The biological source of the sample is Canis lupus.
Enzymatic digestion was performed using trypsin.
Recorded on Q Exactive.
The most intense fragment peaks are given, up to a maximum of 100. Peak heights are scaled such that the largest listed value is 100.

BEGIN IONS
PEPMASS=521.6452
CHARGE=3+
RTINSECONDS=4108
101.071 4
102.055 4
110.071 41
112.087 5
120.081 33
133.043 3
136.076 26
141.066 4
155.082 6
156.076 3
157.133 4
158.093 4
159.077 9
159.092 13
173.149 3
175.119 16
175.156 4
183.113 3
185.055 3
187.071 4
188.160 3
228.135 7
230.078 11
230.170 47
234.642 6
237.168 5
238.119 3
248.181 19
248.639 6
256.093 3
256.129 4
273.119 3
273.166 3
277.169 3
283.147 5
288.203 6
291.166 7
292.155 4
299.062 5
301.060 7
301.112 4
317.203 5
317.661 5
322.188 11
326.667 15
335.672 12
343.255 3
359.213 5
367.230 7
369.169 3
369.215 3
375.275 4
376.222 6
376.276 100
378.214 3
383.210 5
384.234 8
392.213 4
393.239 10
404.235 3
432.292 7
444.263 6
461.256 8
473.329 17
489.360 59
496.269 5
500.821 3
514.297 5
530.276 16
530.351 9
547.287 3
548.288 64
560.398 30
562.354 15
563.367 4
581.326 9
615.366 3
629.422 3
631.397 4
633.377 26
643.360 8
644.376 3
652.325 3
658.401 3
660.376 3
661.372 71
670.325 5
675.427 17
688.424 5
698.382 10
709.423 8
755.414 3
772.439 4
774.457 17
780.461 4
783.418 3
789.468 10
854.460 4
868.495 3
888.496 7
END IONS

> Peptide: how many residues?
11 residues in total.

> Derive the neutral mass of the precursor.
1561.914 Da, where the mass equals 3 times (m/z − 1.00728).

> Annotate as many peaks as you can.
376.276 y1 +K(tmt)
489.360 y2 +I
560.398 y3 +A
675.427 y4 +N(deam)
789.468 y5 +N
317.203 b1 +(tmt)-S
404.235 b2 +S
461.256 b3 +G
548.288 b4 +S
661.372 b5 +L
774.457 b6 +L
888.496 b7 +N
658.401 y4-17
772.439 y5-17
530.276 b4-18
643.360 b5-18
633.377 a5
159.077 int. N(deam)A-28
187.071 int. N(deam)A
228.135 int. LN
230.078 int. NN(deam)
301.112 int. NN(deam)A
230.170 tag ion

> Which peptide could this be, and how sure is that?
(tmt)-SSGSLLNN(deam)AIK(tmt) (confident)

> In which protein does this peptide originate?
Alpha-2-macroglobulin (A2M, A0A8C0PDB0), residues 1083 to 1093.

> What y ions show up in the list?
y1, y2, y3, y4 and y5.

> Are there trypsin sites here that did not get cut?
There are none.